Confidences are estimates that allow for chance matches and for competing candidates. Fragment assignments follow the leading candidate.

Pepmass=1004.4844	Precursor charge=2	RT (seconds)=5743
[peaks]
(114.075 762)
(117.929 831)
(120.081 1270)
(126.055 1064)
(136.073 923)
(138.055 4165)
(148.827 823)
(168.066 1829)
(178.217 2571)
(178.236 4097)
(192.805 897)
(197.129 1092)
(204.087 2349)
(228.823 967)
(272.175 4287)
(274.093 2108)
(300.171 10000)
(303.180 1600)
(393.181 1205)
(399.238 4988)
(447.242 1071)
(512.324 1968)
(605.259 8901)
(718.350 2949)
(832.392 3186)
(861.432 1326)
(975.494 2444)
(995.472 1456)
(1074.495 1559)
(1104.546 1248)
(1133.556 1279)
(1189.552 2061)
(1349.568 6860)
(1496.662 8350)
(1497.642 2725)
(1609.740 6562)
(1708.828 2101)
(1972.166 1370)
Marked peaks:
- 120.081: imm F
- 272.175: a2
- 300.171: b2
- 393.181: y3
- 399.238: b3
- 512.324: b4
- 605.259: y5
- 718.350: y6
- 832.392: y7
- 995.472: precursor-18^2
- 1074.495: y9
- 1189.552: y10
- 1349.568: y11
- 1496.662: y12
- 1609.740: y13
Peptide: WLVLFC[Carbamidomethyl]DEINLPDMDK
Posterior probability: 0.99
Competing matches: none close
Mods: carbamidomethylation on C6; Chemical formula: C91H138N20O27S2; Theoretical neutral mass: 2006.9482 Da; Precursor mass error: +3.0 ppm; Explained intensity: 62%; Protein: Cytoplasmic dynein 1 heavy chain 1 (Dync1h1, Q9JHU4); Residues: 2656-2671; Species: Mus musculus

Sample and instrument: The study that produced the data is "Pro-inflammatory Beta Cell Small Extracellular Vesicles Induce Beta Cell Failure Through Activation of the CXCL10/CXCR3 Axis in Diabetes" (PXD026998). Species sampled: Mus musculus. Sample details: strain: MIN6; material: small extracellular vesicles from beta cells. Protease: trypsin. Instrument: Orbitrap Fusion Lumos (fragmentation by HCD).